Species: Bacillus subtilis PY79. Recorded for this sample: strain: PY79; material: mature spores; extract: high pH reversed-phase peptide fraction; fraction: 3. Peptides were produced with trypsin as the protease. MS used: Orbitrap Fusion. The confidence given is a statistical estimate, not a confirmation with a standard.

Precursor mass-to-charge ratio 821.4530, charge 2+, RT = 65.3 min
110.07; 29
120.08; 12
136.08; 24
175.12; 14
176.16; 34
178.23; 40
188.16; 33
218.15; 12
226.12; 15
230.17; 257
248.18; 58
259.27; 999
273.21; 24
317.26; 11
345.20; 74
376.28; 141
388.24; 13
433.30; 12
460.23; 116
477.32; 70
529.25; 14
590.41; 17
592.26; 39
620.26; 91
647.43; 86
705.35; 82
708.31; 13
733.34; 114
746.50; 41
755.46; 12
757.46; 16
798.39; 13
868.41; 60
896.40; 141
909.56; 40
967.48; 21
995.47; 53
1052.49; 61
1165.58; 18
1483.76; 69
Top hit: [TMT6plex]-DDC[Carbamidomethyl]LYVGITK[TMT6plex] 99%
Theoretical neutral mass: 1640.8849 Da
Explained intensity: 52%
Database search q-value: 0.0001
Species: Bacillus subtilis
Annotation: 376.28 = y1+ +K[TMT6plex] | 477.32 = y2+ +T | 590.41 = y3+ +I | 647.43 = y4+ +G | 746.50 = y5+ +V | 909.56 = y6+ +Y | 345.20 = b1+ +[TMT6plex]-D | 460.23 = b2+ +D | 620.26 = b3+ +C[Carbamidomethyl] | 733.34 = b4+ +L | 896.40 = b5+ +Y | 995.47 = b6+ +V | 1052.49 = b7+ +G | 1165.58 = b8+ +I | 592.26 = a3+ | 705.35 = a4+ | 868.41 = a5+ | 967.48 = a6+ | 136.08 = immonium Y | 230.17 = tag ion